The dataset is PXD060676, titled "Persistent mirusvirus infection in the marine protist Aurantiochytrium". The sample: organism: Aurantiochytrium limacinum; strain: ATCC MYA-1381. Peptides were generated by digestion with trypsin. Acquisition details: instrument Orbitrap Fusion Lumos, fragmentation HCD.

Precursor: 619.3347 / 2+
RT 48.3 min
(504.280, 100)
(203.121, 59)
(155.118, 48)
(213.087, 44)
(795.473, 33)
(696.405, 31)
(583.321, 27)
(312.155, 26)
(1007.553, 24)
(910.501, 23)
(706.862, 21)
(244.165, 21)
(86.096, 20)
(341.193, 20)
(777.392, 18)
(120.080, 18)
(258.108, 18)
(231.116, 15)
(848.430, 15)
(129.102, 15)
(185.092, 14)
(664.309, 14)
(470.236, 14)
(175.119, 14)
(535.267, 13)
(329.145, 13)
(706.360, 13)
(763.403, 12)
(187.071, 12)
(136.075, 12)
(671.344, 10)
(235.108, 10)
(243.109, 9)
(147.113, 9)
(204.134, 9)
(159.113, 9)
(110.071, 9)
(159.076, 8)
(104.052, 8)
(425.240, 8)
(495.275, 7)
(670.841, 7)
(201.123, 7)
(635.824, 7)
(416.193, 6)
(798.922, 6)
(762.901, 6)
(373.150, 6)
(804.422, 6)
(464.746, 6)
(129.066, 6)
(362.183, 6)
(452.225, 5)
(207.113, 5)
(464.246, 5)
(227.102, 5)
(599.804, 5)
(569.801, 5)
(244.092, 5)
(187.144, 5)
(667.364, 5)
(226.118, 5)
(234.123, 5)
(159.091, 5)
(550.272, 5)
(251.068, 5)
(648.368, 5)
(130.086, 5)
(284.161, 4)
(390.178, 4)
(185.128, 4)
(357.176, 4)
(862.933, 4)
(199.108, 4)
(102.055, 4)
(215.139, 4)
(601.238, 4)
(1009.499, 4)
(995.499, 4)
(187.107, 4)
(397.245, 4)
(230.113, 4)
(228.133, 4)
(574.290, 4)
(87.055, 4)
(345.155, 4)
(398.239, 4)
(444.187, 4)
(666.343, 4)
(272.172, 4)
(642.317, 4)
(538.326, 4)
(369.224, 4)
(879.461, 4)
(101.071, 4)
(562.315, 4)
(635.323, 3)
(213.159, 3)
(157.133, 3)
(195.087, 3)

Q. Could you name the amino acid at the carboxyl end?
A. Lysine (K).

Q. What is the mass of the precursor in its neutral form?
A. 1236.655 Da. Working: subtract the proton mass 1.00728 from the m/z, then multiply by 2.

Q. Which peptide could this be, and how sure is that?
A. VMPDVLLEHGK [secure]

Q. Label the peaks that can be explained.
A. 504.280 -> y9 2+, 203.121 -> a2, 795.473 -> y7, 696.405 -> y6, 583.321 -> y5, 312.155 -> int(PDV), 1007.553 -> y9, 910.501 -> y8, 86.096 -> imm L/I, 341.193 -> y3, 231.116 -> b2, 129.102 -> y1-H2O, 470.236 -> y4, 147.113 -> y1, 204.134 -> y2, 110.071 -> imm H, 104.052 -> imm M, 425.240 -> int(PDVL), 495.275 -> y9-H2O 2+, 452.225 -> y4-H2O, 569.801 -> y10 2+, 667.364 -> int(PDVLLE), 130.086 -> y1-NH3, 102.055 -> imm E, 187.107 -> y2-NH3, 398.239 -> y7 2+, 538.326 -> int(PDVLL), 879.461 -> b8-H2O

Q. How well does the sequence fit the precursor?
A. Against the calculated m/z of 619.3341, the error is +1.0 ppm.